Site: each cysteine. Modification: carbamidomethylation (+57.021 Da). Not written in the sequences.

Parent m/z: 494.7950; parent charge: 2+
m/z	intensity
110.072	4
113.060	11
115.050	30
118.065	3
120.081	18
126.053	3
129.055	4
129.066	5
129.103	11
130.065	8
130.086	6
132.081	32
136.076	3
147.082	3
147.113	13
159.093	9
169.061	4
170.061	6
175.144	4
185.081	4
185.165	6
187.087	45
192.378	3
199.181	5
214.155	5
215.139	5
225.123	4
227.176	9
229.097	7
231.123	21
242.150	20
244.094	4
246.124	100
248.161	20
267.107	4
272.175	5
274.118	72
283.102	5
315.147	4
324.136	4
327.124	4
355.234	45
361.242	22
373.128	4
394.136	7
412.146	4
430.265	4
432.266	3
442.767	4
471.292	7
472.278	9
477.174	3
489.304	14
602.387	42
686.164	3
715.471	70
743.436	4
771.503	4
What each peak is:
246.124  a2
274.118  b2
715.471  y6
355.234  internal ILQ
602.387  y5
361.242  y3
242.150  internal LQ
248.161  y2
489.304  y4
147.113  y1
129.103  y1-H2O
159.093  imm(W)
227.176  internal IL
472.278  y4-NH3
471.292  y4-H2O
130.086  y1-NH3
214.155  internal LQ-CO
215.139  internal IT
199.181  internal IL-CO
442.767  y7-NH3++
Proposed sequence: SWILQITK (99%)
Modifications: none
Chemical formula: C47H77N11O12
Precursor mass error: +0.1 ppm
Intensity explained: 62%
Backbone bonds with an ion: 6 of 7
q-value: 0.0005
Protein match: Desmoplakin (DSP, P15924)
Protein positions: 359-366
Taxon: Homo sapiens

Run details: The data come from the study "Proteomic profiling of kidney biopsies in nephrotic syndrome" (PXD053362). Sample from Homo sapiens. The sample: material: laser-microdissected kidney biopsy tissue (FFPE); clinical group: idiopathic nephrotic syndrome. Proteins were proteolysed with trypsin. Fragment spectra were generated by HCD and measured on Orbitrap Exploris 480.